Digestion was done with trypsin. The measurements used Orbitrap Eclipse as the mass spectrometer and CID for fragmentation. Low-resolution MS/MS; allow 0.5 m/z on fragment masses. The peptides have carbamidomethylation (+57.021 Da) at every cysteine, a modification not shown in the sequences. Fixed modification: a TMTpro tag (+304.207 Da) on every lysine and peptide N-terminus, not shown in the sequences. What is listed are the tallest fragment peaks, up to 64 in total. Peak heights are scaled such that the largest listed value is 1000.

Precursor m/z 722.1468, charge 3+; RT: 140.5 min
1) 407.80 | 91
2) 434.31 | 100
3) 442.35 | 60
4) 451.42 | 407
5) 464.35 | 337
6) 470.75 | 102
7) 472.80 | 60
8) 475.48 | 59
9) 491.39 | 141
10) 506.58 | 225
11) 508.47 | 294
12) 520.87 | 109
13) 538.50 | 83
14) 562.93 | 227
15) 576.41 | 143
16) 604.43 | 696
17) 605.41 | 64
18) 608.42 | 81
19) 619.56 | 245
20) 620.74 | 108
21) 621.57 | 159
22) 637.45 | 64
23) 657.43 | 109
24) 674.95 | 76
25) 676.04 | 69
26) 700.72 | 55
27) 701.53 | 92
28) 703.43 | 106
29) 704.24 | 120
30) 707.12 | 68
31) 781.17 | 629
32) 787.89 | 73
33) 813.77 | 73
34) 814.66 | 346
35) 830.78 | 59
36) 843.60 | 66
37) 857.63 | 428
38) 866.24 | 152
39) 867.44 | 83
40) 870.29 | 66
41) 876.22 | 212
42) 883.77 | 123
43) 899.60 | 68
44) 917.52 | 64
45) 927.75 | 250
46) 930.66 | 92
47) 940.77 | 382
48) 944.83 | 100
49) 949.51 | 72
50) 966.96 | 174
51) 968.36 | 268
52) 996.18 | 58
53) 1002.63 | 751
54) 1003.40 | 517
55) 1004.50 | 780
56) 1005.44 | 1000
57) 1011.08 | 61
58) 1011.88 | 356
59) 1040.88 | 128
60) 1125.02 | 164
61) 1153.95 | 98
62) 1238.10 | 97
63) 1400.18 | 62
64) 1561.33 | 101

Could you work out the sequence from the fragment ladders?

Converting the precursor at m/z 722.1468 (3+) to neutral mass gives 2163.419 Da.

y ladder as read from the C-terminus, with water plus a proton (19.018) as the base:
y1 451.42: +432.40 = K(+304.21)
y2 883.77: +432.35 = K(+304.21)
y3 940.77: +57.00 = G
y4 1011.88: +71.11 = A
y5 1125.02: +113.14 = L/I
y6 1238.10: +113.08 = L/I
y ion 1561.33: +323.23 = tentatively C(+57.02) + Y, or H + W, order unknown
Delta (MH+ - last y): 603.10 = tentatively L/I + W, after taking off the terminal +304.21, order unknown

b ions, from the N-terminus, starting at a proton (1.007):
b1 434.31: +433.30 = E with the terminal +304.21
b2 491.39: +57.08 = G
b3 604.43: +113.04 = L/I
b4 701.53: +97.10 = P
b5 814.66: +113.13 = L/I
b6 927.75: +113.09 = L/I
b7 1040.88: +113.13 = L/I
b8 1153.95: +113.07 = L/I

Match = EGIPLIILAGKK, mass (calc.) = 2163.418 Da. The steps do not tell L from I, so the letters chosen there are not shown by the ladders.

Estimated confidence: high, 99%
Peak identities: 604.43: b3, 781.17: y9^2, 857.63: b11^2, 451.42: y1, 940.77: y3, 1011.88: y4, 814.66: b5, 464.35: b6^2, 927.75: b6, 619.56: y6^2, 562.93: y5^2, 506.58: y4^2, 1125.02: y5, 866.24: y11^2, 576.41: a3, 491.39: b2, 1040.88: b7, 883.77: y2, 520.87: b7^2, 1561.33: y9, 434.31: b1, 1153.95: b8, 1238.10: y6, 701.53: b4, 605.41: b3 M+1, 442.35: y2^2